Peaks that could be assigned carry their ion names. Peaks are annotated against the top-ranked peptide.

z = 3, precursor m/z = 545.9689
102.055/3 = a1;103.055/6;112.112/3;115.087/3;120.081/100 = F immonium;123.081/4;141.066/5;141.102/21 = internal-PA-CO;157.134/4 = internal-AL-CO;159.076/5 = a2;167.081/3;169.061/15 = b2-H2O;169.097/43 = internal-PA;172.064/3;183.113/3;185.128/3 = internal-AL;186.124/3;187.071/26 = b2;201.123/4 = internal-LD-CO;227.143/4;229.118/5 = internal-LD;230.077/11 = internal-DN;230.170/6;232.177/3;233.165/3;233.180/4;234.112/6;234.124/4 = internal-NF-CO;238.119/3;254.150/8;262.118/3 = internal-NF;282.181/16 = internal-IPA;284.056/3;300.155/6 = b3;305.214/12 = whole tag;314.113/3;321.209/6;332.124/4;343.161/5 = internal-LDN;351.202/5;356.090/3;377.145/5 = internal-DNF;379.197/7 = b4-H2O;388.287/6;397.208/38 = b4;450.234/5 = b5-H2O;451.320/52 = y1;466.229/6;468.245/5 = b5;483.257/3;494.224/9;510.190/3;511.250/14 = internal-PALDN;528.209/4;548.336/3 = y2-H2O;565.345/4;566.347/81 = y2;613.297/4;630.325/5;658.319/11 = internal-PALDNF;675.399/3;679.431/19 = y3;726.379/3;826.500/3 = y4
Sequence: EGIPALDNFLDK[+304.2071]
Reliability: 0.99
PTMs: a TMTpro tag on K12
Elemental formula: C68[13C]7H119N15[15N]2O23
Monoisotopic mass: 1634.8840 Da
Precursor mass error: +0.5 ppm
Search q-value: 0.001
From protein: Elongation factor 2 (EEF2, P13639)
Taxon: Homo sapiens
Neutral mass: 1634.885 Da
Residues the ladder does not order: E1-G2, L6-N8

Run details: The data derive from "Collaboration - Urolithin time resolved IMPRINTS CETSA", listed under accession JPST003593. The biological material was derived from Homo sapiens. Time-resolved IMPRINTS-CETSA was used to profile changes in protein thermal stability and abundance in HEK293 cells treated with urolithin. Cells from three biological replicates treated with DMSO or urolithin for 30 min, 2 h, 6 h and 12 h were heated and multiplexed with TMT16 labels, and each multiplex was fractionated before LC-MS. Recorded for this sample: strain: HEK293; material: cells; fraction: 8. Proteolysis: trypsin. How were the spectra acquired? On Q Exactive, using HCD.